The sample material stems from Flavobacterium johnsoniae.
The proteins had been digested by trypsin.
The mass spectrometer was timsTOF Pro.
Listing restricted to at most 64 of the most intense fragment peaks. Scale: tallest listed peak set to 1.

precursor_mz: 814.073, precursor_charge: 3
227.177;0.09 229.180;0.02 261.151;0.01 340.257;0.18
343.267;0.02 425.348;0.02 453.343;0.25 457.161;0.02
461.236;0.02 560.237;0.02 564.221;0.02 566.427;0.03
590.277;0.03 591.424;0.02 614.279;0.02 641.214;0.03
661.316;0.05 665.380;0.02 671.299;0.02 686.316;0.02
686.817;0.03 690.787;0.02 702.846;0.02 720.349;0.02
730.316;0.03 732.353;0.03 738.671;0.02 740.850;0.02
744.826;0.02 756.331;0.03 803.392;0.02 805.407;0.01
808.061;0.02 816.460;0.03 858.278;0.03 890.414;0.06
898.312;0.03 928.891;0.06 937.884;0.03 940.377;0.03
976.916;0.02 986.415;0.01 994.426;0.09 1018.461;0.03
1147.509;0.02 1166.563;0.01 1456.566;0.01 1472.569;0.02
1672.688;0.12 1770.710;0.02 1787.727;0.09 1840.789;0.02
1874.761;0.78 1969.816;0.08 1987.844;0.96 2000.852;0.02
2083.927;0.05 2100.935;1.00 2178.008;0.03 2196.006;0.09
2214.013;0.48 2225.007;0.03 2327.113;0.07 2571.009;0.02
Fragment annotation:
227.177,b(2)+
261.151,y(2)+
340.257,b(3)+
425.348,a(4)+
453.343,b(4)+
461.236,y(4)+
566.427,b(5)+
590.277,y(5)+
661.316,y(6)+
686.316,y(14)++
702.846,b(13)-H2O++
732.353,y(7)+
738.671,y(22)+++
803.392,y(8)+
808.061,p-H2O+++
890.414,y(9)+
928.891,y(19)-H2O++
937.884,y(19)++
994.426,y(20)++
1147.509,y(12)+
1672.688,y(17)+
1770.710,y(18)-NH3+
1787.727,y(18)+
1874.761,y(19)+
1969.816,y(20)-H2O+
1987.844,y(20)+
2083.927,y(21)-NH3+
2100.935,y(21)+
2196.006,y(22)-H2O+
2214.013,y(22)+
2327.113,y(23)+
Potential peptides:
1) LLILISDGEDHSEGASAAAEEANK [99%]
Modified residues: none
Intensity explained: 87%
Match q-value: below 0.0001
Protein match: Ca-activated chloride channel family protein (SAMN05444388_10995, A0A1M5S3P1)
Taxon: Flavobacterium johnsoniae